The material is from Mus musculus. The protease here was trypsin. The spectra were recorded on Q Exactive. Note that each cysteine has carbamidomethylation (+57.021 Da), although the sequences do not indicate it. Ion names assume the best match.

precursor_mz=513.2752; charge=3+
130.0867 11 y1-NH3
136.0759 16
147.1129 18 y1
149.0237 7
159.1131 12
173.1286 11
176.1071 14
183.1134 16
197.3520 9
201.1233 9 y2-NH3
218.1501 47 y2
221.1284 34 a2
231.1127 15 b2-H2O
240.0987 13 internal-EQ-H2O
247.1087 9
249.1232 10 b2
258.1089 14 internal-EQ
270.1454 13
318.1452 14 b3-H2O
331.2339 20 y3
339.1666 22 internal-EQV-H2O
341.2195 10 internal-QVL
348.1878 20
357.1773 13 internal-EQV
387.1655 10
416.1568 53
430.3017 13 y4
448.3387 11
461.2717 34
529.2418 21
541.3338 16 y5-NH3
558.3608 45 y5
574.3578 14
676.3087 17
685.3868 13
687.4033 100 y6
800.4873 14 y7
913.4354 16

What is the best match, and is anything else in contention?
FTSVTDSLEQVLAK (confidence 0.99)

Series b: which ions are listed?
b2.

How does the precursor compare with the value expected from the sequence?
The calculated m/z comes out at 513.2751, for an error of +0.2 ppm.

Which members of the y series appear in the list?
y1, y2, y3, y4, y5, y6 and y7.